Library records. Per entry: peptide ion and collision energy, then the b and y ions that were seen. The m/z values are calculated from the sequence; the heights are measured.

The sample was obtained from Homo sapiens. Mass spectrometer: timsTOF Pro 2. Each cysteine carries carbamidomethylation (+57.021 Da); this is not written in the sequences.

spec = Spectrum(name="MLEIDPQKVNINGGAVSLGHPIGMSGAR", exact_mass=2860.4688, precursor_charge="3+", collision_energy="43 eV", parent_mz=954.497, mass_to_charge=[346.18,374.17,390.21,463.24,487.26,491.75,578.27,584.81,591.81,602.29,641.35,676.86,691.36,733.88,788.41,790.90,790.91,840.44,847.44,925.47,954.00,955.49,982.49,1037.54,1130.60,1142.61,1182.60,1188.12,1281.69,1309.18,1452.75,1580.81], rel=[67,81,79,72,40,76,39,79,78,51,33,79,34,15,81,91,75,34,63,16,54,100,34,79,15,82,21,49,16,31,36,22], label=["y7++","b3","y4","y9++","b4","y10++","y6","b10++","y12++","b5","b11++","y14++","y7","y16++","y8","y17++","b15++","b16++","y18++","y9","y20++","b8","y10","b20++","y23++","b22++","y12","y24++","b11","y26++","b13","b15"])

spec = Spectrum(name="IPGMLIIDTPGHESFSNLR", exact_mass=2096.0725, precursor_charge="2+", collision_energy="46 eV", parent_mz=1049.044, mass_to_charge=[399.21,512.29,625.37,723.38,738.46,852.42,853.49,954.53,1046.50,1143.55,1244.60,1472.71,1585.80], rel=[100,69,74,14,44,18,62,67,29,60,15,32,62], label=["b4","b5","b6","y6","b7","y7","b8","b9","y9","y10","y11","y13","y14"])

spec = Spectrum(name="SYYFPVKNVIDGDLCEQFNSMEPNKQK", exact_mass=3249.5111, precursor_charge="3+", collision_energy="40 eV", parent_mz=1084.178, mass_to_charge=[414.17,614.36,658.29,675.83,740.35,876.91,962.93,1126.52,1345.65,1488.68,1498.72,1552.71], rel=[18,54,13,45,78,66,55,100,54,13,14,62], label=["b3","y5","b5","y11++","y12++","y14++","y16++","y19++","y23++","b25++","b13","b26++"])

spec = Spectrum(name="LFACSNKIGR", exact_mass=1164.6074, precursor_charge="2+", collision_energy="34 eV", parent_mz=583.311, mass_to_charge=[332.20,345.22,473.32,579.26,587.36,674.39,834.43,905.46,1052.53], rel=[43,70,100,14,59,51,35,54,30], label=["b3","y3","y4","b5","y5","y6","y7","y8","y9"])

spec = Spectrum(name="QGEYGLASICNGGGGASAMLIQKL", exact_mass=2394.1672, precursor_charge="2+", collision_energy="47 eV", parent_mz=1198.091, mass_to_charge=[388.26,478.19,614.42,806.37,1316.70], rel=[65,100,40,38,18], label=["y3","b4","y5","b8","y14"])

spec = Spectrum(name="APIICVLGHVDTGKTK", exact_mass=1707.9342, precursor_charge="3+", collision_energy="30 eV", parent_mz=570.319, mass_to_charge=[282.18,395.27,433.28,443.24,471.75,528.30,534.32,555.30,577.83,649.35,654.36,657.85,714.39,748.42,770.93,819.46,885.48,942.50,1055.58,1154.65,1314.68,1427.77], rel=[28,29,56,45,100,30,30,17,29,46,13,50,33,29,32,13,80,61,30,28,28,12], label=["b3","b4","y4","y8++","y9++","y10++","y5","b5","y11++","y6","b6","y12++","y13++","y7","y14++","y15++","y8","y9","y10","y11","y12","y13"])